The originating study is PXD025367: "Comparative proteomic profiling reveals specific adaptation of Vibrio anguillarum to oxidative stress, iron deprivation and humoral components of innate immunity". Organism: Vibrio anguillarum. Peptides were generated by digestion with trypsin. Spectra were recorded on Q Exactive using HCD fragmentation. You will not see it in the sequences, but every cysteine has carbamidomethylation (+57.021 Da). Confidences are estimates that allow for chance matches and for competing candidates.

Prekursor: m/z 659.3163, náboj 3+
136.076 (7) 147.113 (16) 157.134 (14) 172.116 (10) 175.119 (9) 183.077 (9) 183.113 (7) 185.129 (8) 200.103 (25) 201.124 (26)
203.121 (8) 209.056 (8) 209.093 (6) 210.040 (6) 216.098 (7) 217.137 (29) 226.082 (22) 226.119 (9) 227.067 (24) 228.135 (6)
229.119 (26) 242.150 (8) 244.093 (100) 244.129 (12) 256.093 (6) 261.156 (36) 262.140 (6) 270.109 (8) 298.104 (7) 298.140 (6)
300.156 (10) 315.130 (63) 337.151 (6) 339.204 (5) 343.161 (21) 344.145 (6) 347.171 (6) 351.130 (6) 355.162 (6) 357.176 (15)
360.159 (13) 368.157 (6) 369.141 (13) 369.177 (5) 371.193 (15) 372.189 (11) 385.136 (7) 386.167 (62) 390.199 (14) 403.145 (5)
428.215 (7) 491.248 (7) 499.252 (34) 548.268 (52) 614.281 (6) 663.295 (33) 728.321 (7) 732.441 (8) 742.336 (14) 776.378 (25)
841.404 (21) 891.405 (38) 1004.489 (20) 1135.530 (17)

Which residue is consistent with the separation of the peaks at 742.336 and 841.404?
The spacing comes out at 99.068. That corresponds to valine (V), residue mass 99.068.

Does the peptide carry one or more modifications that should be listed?
No, there is none to report.

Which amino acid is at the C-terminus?
That is lysine (K).

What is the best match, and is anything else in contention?
  DQAAIDQVMIDLDGTENK (prob. 99%)

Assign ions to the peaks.
y1 (147.113); int. AI-CO (157.134); int. AI (185.129); int. QA (200.103); int. ID-CO (201.124); a2 (216.098); b2-H2O (226.082); b2-NH3 (227.067); int. QV (228.135); int. ID (229.119); b2 (244.093); y2-NH3 (244.129); y2 (261.156); b3-NH3 (298.104); int. AID (300.156); b3 (315.130); int. DQV (343.161); int. DLD (344.145); int. IDQ (357.176); int. MID (360.159); b4-H2O (368.157); b4-NH3 (369.141); int. AAID (371.193); y3-H2O (372.189); b4 (386.167); y3 (390.199); int. DGTE (403.145); int. AIDQ (428.215); y4 (491.248); b5 (499.252); y5 (548.268); b6 (614.281); y6 (663.295); b7 (742.336); y7 (776.378); b8 (841.404); y8 (891.405); y9 (1004.489); y10 (1135.530)

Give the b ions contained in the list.
b2, b3, b4, b5, b6, b7 and b8.

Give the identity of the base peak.
m/z 244.093 is labelled b2, which refers to the first 2 residues (DQ), charge 1+.

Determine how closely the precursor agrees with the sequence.
With a calculated m/z of 659.3141, the error comes to +3.4 ppm.